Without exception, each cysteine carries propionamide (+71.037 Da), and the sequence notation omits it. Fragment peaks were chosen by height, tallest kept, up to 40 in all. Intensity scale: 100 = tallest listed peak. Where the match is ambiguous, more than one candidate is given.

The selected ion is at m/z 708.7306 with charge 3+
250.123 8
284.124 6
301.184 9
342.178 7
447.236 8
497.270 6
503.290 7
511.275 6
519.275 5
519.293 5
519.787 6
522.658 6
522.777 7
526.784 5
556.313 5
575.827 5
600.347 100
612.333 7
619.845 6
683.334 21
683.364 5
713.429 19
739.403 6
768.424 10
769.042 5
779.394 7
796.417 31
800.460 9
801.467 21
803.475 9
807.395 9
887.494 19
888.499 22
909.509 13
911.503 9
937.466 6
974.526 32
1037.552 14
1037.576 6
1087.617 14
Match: LGPSAAADILQLSSSLPLQSR, 99%
Modified residues: none; Elemental formula: C92H158N26O31; Calculated mass: 2123.1586 Da; Protein match: E3 ubiquitin-protein ligase HUWE1 (HUWE1, Q7Z6Z7); Species: Homo sapiens; Neutral mass: 2123.170 Da; Cleavage: one end was not made by the enzyme; Order not fixed by the main ion series: L1-A6, A7-D8, L18-R21
Ions assigned:
m/z 600.347: y5
m/z 974.526: y9
m/z 796.417: b9
m/z 888.499: y8 M+1
m/z 683.334: b8
m/z 713.429: y6
m/z 887.494: y8
m/z 1037.552: b11
m/z 1087.617: y10
m/z 909.509: b10
m/z 768.424: a9
m/z 800.460: y7
m/z 503.290: y4
m/z 497.270: b6

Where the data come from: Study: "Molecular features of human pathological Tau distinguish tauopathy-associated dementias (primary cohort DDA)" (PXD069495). The sample was obtained from Homo sapiens. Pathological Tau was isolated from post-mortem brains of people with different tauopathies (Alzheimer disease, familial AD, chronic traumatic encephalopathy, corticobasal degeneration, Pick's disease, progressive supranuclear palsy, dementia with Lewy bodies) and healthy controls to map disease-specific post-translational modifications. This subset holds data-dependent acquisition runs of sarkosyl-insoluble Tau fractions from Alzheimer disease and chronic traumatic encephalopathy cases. The sample: material: cerebral cortex; clinical group: Alzheimer disease; extract: sarkosyl-insoluble fraction. The enzyme used for digestion was trypsin. The data come from timsTOF Pro.